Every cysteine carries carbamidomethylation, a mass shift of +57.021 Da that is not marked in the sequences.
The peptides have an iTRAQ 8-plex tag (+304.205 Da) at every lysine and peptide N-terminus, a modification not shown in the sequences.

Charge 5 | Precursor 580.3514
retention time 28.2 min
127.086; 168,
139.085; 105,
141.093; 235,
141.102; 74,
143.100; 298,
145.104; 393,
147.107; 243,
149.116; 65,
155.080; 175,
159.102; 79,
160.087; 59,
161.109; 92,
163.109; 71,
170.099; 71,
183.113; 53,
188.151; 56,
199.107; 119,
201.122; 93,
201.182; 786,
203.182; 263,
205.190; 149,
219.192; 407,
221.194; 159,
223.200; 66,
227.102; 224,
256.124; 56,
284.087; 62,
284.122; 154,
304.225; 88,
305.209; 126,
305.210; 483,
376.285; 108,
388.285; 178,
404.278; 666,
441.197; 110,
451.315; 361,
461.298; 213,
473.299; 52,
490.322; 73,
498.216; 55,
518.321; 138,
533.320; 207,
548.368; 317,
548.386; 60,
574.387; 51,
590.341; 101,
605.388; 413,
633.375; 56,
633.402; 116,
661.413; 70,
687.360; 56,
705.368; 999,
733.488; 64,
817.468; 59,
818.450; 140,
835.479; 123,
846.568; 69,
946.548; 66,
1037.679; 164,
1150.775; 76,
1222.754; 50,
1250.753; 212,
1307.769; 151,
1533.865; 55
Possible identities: {"VEGDIKGPEVDIKGPK": "45%", "VEGDLKGPEVDIKGPK": "45%", "VEGDLKGPDIDIKGPK": "5%"}
Precursor neutral mass: 2896.721 Da
What each peak is under the best match: y1 at 451.315, y2 at 548.368, y3 at 605.388, y4 at 1037.679, y5 at 1150.775, y6 2+ at 633.402, b1 at 404.278, b2 at 533.320, b3 at 590.341, b4 at 705.368, b5 at 818.450, b6 at 1250.753, b7 at 1307.769, b9 at 1533.865, b4-H2O at 687.360, a1 at 376.285, a6 at 1222.754, internal GPE at 284.122, internal PEVD at 441.197, internal DIK at 661.413, intact tag at 305.210

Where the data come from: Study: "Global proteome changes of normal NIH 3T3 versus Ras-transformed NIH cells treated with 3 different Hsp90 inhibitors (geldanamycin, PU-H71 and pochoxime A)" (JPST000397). The biological source of the sample is Mus musculus. Recorded for this sample: material: cultured fibroblast cells; time: 24 h treatment; medium: DMEM with 10% fetal bovine serum; mixed in run: normal NIH-3T3 and Ras-transformed NIH-3T3 cells treated with vehicle (DMSO), geldanamycin, PU-H71 or pochoxime A. Protease used: trypsin. Which instrument? TripleTOF 5600.